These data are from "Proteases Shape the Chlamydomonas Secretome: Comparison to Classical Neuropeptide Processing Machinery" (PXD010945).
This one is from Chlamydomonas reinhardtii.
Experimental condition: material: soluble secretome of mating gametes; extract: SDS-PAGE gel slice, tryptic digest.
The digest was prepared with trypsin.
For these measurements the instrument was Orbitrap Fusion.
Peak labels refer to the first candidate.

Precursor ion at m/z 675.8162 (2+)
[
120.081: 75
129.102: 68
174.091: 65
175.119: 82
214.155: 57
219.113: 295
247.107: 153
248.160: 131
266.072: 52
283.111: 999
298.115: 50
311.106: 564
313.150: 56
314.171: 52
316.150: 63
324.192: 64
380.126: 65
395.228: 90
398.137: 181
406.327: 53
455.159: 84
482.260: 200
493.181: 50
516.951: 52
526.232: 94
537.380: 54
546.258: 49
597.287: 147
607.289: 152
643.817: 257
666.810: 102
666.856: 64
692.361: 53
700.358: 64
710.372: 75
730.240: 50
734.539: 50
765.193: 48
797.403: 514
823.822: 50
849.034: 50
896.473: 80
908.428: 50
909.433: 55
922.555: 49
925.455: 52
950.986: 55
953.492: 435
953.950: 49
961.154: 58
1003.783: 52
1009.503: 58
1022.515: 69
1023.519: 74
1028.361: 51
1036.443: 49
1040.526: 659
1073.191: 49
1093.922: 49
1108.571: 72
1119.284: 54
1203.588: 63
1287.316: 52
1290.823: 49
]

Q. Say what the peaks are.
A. a2 283.111 | y10 1040.526 | b2 311.106 | y7 797.403 | y9 953.492 | precursor-CH4SO++ 643.817 | y4 482.260 | b3 398.137 | b2-CH4SO 247.107 | y5 597.287 | y2 248.160 | precursor-H2O++ 666.810 | y3 395.228 | b4 455.159 | y8 896.473 | Imm-F 120.081 | y6 710.372 | y10-H2O M+1 1023.519 | y10-H2O 1022.515 | y1-H2O 129.102 | b3-H2O 380.126 | internal SLD 316.150 | y11 1203.588 | y6-H2O 692.361

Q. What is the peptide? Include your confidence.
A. M[Oxidation]YSGVSLDSFTK
Estimated confidence: 99%

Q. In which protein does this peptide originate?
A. Histidinol dehydrogenase, chloroplastic (CHLRE_02g077350v5, A0A2K3E0A8), residues 381 to 392.

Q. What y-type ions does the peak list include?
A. y2, y3, y4, y5, y6, y7, y8, y9, y10 and y11.